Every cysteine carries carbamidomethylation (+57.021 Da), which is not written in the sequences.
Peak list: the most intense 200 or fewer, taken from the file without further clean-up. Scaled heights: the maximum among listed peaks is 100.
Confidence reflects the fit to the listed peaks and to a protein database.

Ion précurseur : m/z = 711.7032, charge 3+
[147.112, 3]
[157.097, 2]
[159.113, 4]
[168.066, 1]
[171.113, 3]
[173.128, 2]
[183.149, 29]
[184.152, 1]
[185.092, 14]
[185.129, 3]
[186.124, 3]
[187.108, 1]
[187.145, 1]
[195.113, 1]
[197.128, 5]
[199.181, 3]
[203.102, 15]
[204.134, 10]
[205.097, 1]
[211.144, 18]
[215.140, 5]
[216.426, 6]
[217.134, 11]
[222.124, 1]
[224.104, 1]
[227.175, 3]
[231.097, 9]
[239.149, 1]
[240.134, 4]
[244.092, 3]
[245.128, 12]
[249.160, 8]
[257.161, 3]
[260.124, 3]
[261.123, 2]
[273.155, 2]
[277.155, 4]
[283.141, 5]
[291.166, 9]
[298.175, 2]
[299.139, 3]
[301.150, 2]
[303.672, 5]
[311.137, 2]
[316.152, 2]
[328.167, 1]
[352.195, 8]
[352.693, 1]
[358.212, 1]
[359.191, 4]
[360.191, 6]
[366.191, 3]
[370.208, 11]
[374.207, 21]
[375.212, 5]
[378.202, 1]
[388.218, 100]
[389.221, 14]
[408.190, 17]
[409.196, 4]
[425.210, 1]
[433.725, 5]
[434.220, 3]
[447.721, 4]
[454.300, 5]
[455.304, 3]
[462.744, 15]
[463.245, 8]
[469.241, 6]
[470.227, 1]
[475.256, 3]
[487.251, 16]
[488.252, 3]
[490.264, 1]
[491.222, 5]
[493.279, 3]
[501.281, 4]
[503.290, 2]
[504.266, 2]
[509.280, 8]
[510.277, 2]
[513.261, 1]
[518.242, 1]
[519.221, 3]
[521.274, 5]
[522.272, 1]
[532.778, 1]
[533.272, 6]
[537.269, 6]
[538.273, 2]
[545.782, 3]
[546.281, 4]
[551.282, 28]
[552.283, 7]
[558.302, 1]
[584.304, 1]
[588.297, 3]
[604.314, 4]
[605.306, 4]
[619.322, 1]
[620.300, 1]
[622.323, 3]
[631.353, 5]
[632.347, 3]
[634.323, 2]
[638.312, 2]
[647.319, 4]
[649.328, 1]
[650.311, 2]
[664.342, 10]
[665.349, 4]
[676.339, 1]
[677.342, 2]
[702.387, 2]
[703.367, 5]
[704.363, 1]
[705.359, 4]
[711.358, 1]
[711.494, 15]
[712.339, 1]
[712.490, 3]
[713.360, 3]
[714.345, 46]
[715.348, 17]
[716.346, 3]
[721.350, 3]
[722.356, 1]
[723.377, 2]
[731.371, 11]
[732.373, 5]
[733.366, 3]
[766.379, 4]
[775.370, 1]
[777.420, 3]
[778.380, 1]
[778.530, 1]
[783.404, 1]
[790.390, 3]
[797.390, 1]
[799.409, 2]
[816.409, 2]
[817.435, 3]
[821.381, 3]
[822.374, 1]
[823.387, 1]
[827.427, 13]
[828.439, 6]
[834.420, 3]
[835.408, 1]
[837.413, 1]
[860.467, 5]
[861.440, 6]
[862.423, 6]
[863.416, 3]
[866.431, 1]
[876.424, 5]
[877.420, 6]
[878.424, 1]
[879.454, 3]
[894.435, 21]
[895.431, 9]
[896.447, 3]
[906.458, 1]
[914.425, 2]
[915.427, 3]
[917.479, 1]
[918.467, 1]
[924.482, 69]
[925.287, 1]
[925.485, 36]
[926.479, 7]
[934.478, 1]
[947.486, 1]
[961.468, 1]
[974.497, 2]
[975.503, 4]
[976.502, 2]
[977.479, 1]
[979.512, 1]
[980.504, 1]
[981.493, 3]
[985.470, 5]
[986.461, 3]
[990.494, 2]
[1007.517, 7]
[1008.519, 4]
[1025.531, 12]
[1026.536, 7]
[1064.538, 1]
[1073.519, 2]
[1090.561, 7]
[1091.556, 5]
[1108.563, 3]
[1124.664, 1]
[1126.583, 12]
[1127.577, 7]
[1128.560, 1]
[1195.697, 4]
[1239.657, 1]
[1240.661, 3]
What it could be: {"TEKQPFYITTPIYYPSGK": "confident"}
Modified residues: none | Chemical formula: C102H149N21O29 | Calculated monoisotopic mass: 2132.0830 Da | Explained intensity: 72% | Backbone bonds with an ion: 16 of 17 | Protein: Methionine--tRNA ligase (metG, A0AAX1K2M5) | Location: 2-19 | Protein's organism: Streptococcus mutans | Order not shown by the fragments: T1-E2
Fragment matches:
m/z 147.112: y1
m/z 157.097: PS-28 internal
m/z 183.149: PI-28 internal
m/z 184.152: PI-28 internal iso1
m/z 185.092: PS internal
m/z 186.124: y2-18
m/z 187.108: y2-17
m/z 187.145: IT-28 internal
m/z 197.128: IT-18 internal
m/z 203.102: a2
m/z 204.134: y2
m/z 211.144: PI internal
m/z 215.140: IT internal
m/z 217.134: PF-28 internal
m/z 231.097: b2
m/z 245.128: PF internal
m/z 249.160: YI-28 internal
m/z 257.161: KQ internal
m/z 261.123: YP internal
m/z 273.155: y3-18
m/z 277.155: YI internal
m/z 283.141: FY-28 internal
m/z 291.166: y3
m/z 311.137: FY internal
m/z 359.191: b3
m/z 360.191: YIT-18 internal
m/z 366.191: b6^2+
m/z 370.208: y4-18
m/z 374.207: PIY internal
m/z 375.212: PIY internal iso1
m/z 378.202: YIT internal
m/z 388.218: y4
m/z 389.221: y4 iso1
m/z 408.190: PFY internal
m/z 409.196: PFY internal iso1
m/z 447.721: b7^2+
m/z 462.744: y8^2+
m/z 463.245: y8^2+ iso1
m/z 469.241: b4-18
m/z 470.227: b4-17
m/z 475.256: TPIY internal
m/z 487.251: b4
m/z 488.252: b4 iso1
m/z 501.281: KQPF internal
m/z 504.266: b8^2+
m/z 521.274: PFYI internal
m/z 533.272: y5-18
m/z 537.269: PIYY internal
m/z 538.273: PIYY internal iso1
m/z 545.782: b9-18^2+
m/z 551.282: y5
m/z 552.283: y5 iso1
m/z 584.304: b5
m/z 605.306: b10^2+
m/z 622.323: PFYIT internal
m/z 634.323: PIYYP internal
m/z 713.360: b6-18
m/z 714.345: y6
m/z 715.348: y6 iso1
m/z 716.346: y6 iso2
m/z 721.350: PIYYPS internal
m/z 722.356: PIYYPS internal iso1
m/z 731.371: b6
m/z 732.373: b6 iso1
m/z 783.404: b13-17^2+
m/z 827.427: y7
m/z 876.424: b7-18
m/z 877.420: b7-18 iso1
m/z 878.424: b7-18 iso2
m/z 894.435: b7
m/z 895.431: b7 iso1
m/z 924.482: y8
m/z 925.485: y8 iso1
m/z 990.494: b8-17
m/z 1007.517: b8
m/z 1008.519: b8 iso1
m/z 1025.531: y9
m/z 1026.536: y9 iso1
m/z 1090.561: b9-18
m/z 1091.556: b9-18 iso1
m/z 1108.563: b9
m/z 1126.583: y10
m/z 1127.577: y10 iso1
m/z 1239.657: y11

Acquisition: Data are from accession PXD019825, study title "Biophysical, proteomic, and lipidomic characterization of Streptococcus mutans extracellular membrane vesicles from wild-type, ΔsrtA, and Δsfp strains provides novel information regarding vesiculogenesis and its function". The sample was obtained from Streptococcus mutans serotype C. The sample: material: cytoplasmic membrane; medium: Terleckyj defined medium; genotype: wild type. Proteolysis: trypsin. Run on Q Exactive HF.